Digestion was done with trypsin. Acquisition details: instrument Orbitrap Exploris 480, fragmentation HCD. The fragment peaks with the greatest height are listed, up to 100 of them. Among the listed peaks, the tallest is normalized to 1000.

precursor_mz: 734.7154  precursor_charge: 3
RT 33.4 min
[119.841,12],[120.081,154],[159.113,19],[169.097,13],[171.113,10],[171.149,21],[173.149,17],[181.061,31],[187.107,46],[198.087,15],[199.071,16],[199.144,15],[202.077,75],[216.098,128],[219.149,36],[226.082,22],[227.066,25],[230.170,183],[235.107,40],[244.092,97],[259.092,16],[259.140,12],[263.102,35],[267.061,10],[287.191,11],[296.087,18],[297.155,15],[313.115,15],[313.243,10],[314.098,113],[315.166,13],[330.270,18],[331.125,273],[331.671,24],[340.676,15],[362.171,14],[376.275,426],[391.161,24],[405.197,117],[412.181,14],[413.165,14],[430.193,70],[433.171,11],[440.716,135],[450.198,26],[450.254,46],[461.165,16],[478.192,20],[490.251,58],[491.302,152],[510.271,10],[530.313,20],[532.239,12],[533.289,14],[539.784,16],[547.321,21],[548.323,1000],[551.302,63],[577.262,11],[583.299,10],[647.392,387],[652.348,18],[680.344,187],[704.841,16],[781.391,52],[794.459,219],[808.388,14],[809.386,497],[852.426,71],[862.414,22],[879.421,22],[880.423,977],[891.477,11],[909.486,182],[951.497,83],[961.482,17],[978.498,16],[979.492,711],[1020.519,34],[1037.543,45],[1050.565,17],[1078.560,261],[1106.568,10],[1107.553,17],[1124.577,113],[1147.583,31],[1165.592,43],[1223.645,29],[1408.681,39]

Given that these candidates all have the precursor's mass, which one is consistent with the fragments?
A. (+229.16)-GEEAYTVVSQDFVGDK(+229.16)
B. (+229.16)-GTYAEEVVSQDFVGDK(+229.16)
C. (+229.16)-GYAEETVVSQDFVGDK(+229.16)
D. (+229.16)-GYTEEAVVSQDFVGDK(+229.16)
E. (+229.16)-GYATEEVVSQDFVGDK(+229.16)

It's D: (+229.16)-GYTEEAVVSQDFVGDK(+229.16).

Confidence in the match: 99%
Fragment matches:
F immonium: 120.081
internal VS-CO: 159.113
internal VS-H2O: 169.097
internal AV: 171.113
internal VV-CO: 171.149
internal VS: 187.107
internal SQ-H2O: 198.087
internal VV: 199.144
internal SQ: 216.098
tag ion: 230.170
internal DF-CO: 235.107
internal QD: 244.092
internal EE: 259.092
internal DF: 263.102
b1: 287.191
internal VSQ-H2O: 297.155
internal SQD-H2O: 313.115
internal VSQ: 315.166
internal SQD: 331.125
internal DFV: 362.171
y1: 376.275
internal QDF: 391.161
internal VSQD: 430.193
b2: 450.254
internal SQDF: 478.192
y2: 491.302
y7-H2O++: 510.271
y3-H2O: 530.313
b3-H2O: 533.289
y3: 548.323
b3: 551.302
y4: 647.392
a4: 652.348
b4: 680.344
a5: 781.391
y5: 794.459
b5: 809.386
a6: 852.426
b6-H2O: 862.414
b6: 880.423
y6-H2O: 891.477
y6: 909.486
a7: 951.497
b7-H2O: 961.482
b7: 979.492
y7-NH3: 1020.519
y7: 1037.543
a8: 1050.565
b8: 1078.560
y8-H2O: 1106.568
y8-NH3: 1107.553
y8: 1124.577
b9-H2O: 1147.583
b9: 1165.592
y9: 1223.645
b11: 1408.681